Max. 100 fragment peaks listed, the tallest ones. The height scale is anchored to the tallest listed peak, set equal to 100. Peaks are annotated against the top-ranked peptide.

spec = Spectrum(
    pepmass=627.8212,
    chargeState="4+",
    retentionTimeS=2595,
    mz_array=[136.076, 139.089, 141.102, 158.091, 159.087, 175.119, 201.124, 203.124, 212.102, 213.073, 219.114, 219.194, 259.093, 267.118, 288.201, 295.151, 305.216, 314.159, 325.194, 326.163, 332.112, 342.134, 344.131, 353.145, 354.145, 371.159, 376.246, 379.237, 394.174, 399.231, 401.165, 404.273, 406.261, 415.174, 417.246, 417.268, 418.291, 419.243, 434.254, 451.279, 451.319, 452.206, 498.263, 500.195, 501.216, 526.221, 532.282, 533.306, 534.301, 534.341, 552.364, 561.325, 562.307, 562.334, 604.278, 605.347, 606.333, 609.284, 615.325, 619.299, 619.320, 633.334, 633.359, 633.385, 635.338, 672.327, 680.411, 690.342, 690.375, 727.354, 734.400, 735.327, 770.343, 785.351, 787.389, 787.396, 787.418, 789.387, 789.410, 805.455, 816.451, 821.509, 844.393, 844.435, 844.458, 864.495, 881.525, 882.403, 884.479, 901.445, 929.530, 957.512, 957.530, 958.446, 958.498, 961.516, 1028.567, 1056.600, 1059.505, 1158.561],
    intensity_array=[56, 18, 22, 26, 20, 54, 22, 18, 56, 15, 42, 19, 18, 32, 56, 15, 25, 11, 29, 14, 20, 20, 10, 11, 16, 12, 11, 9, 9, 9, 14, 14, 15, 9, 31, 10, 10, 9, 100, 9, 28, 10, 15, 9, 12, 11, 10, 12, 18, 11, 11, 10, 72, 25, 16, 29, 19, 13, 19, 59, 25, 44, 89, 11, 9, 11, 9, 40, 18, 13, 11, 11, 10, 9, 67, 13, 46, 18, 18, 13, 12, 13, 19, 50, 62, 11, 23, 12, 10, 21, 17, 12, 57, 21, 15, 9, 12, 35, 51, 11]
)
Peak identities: y1 at 175.119, y2 at 288.201, y3 at 417.246, y4 at 532.282, y5 at 619.299, y6 at 690.342, y7 at 787.396, y8 at 901.445, y9 at 958.446, y10 at 1059.505, y11 at 1158.561, b1 at 434.254, b2 at 562.307, b3 at 633.359, b5 at 844.458, b6 at 957.530, b7 at 1056.600, y1-NH3 at 158.091, y3-H2O at 399.231, y6-H2O at 672.327, a1 at 406.261, a3 at 605.347, a5 at 816.451, a6 at 929.530, VT internal at 201.124, PN internal at 212.102, SDE internal at 332.112, PASD internal at 371.159, PASDE internal at 500.195, immonium Y at 136.076
Possible sequences:
#1 [+304.2054]-EQAPNLVYMVTGNPASDEIR (very high)
Chemical formula: C101[13C]7H174N29[15N]O36S
Calculated monoisotopic mass: 2507.2633 Da
Share of listed intensity explained: 47%
Bonds covered: 17 of 19
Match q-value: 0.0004
Precursor neutral mass: 2507.256 Da
Stretches of unproven order: P4-N5, Y8-M9

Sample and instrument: Derived from Felis catus. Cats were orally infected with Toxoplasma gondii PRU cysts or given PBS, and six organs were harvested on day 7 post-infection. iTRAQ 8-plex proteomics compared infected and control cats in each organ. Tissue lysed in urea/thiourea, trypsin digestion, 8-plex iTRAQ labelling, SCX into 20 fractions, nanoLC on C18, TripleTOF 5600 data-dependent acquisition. Proteins were subjected to digestion with trypsin. What were the spectra measured on? TripleTOF 5600.